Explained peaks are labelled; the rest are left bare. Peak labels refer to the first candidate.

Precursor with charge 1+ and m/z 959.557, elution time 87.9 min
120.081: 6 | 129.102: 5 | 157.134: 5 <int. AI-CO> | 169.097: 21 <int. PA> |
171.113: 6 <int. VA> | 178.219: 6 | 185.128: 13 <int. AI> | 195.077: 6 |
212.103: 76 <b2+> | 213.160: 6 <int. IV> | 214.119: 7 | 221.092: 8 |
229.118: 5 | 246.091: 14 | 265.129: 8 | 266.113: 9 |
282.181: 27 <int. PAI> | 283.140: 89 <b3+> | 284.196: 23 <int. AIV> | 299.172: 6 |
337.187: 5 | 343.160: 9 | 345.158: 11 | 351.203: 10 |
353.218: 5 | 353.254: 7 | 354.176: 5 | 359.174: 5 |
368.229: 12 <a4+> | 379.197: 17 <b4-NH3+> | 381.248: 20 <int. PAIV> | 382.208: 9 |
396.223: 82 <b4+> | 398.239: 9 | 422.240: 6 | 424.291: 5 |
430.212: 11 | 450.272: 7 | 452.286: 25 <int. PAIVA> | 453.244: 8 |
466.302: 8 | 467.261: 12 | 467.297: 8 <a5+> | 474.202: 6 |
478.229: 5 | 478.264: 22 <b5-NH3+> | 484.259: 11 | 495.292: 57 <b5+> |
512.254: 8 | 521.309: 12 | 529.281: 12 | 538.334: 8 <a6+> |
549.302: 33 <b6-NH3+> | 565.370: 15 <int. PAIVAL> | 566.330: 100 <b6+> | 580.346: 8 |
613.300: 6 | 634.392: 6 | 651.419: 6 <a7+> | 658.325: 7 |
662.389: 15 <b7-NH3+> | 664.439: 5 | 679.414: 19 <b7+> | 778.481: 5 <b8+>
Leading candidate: NPAIVALVY, probability 99%
Cleavages seen: 7 of 8; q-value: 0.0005; Species: Homo sapiens; Measured neutral mass: 958.550 Da

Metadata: The specimen is from Homo sapiens. Sample conditions: extract: HLA-I bound peptides (immunoprecipitation). Keep in mind that nobody digested this sample with a protease before measuring it. Recorded with HCD fragmentation (instrument: Orbitrap Fusion Lumos).